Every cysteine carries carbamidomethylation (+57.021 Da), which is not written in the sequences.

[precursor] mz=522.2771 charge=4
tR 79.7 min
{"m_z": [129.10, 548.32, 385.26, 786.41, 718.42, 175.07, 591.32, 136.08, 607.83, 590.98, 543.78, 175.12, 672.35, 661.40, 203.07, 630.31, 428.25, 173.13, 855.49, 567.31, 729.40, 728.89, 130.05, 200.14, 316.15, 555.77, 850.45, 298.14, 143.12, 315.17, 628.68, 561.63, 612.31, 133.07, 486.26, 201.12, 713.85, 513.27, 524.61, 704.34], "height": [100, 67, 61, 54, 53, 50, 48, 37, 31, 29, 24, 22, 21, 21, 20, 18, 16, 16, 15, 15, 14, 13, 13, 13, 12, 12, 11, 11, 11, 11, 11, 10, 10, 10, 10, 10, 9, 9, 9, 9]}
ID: DSIAKDIEKACHGIYPLR (confidence 99%)
PTMs: only the fixed ones
Chemical formula: C91H148N26O28S
Theoretical neutral mass: 2085.0677 Da
Error: +5.5 ppm
Backbone bonds with an ion: 14 of 17
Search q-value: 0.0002
From protein: Small ribosomal subunit protein eS1 (LOC113498677, A0A7E5W2S7)
Observed mass: 2085.079 Da
Order taken from the database: D1-S2, A10-C11, P16-L17
Annotated peaks: 548.32 is y4; 385.26 is y3; 786.41 is y13^2; 718.42 is y6; 175.07 is a2; 591.32 is y15^3 isotope; 136.08 is Y immonium; 607.83 is y10^2; 590.98 is y15^3; 543.78 is y9^2; 175.12 is y1; 672.35 is y11^2; 661.40 is y5; 203.07 is b2; 630.31 is b6; 428.25 is y7^2; 173.13 is int(SI-CO); 855.49 is y7; 567.31 is y14^3; 729.40 is y12^2 isotope; 728.89 is y12^2; 200.14 is int(AK); 316.15 is b3; 850.45 is y14^2; 298.14 is b3-H2O; 315.17 is int(AKD); 628.68 is y16^3; 486.26 is y12^3; 201.12 is int(SI); 524.61 is y13^3; 704.34 is b13-H2O^2

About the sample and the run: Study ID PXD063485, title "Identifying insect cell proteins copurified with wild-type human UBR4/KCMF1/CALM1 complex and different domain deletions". The origin of the sample is Trichoplusia ni. Sample conditions: strain: High Five cells; material: purified recombinant human UBR4/KCMF1/CALM1 complex with copurified insect proteins; extract: HisTrap affinity and size-exclusion purification. Digested with Asp-N. Which instrument and fragmentation? Orbitrap Exploris 480 and HCD.